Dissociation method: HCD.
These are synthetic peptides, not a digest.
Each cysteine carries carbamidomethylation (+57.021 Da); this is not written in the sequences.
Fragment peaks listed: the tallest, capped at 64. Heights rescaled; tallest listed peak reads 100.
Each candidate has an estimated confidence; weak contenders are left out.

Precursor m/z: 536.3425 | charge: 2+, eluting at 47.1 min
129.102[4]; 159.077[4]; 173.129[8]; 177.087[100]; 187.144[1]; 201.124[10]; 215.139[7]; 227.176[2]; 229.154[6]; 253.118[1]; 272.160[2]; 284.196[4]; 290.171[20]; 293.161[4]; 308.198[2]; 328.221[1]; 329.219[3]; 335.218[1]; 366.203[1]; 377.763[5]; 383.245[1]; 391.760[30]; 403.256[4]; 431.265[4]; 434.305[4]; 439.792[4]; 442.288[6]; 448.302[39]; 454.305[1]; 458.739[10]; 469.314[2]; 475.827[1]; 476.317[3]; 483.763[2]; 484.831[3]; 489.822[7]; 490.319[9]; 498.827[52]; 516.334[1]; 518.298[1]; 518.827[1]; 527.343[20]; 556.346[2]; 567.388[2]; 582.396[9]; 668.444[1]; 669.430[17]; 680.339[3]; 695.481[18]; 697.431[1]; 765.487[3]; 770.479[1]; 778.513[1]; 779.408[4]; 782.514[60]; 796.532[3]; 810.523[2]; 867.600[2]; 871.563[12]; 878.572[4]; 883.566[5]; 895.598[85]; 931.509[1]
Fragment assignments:
y2	177.087
y3	290.171
y4	403.256
y8	871.563
b2	201.124
b3	329.219
b5	556.346
b6	669.430
b6++	335.218
b7	782.514
b7++	391.760
b8	895.598
b8++	448.302
b9++	498.827
y2-H2O	159.077
y3-H2O	272.160
b7-NH3	765.487
b7-NH3++	383.245
b8-NH3	878.572
b8-NH3++	439.792
b9-H2O++	489.822
b9-NH3++	490.319
a2	173.129
a8	867.600
int. IT-CO	187.144
int. IT	215.139
int. LL	227.176
int. LIT	328.221
int. LNLL	454.305
int. KLNL	469.314
Leading candidate: TVKLNLLITG (confidence 99%)
Elemental formula: C49H90N12O14
Monoisotopic mass: 1070.6699 Da
Error: +0.5 ppm
Explained intensity: 78%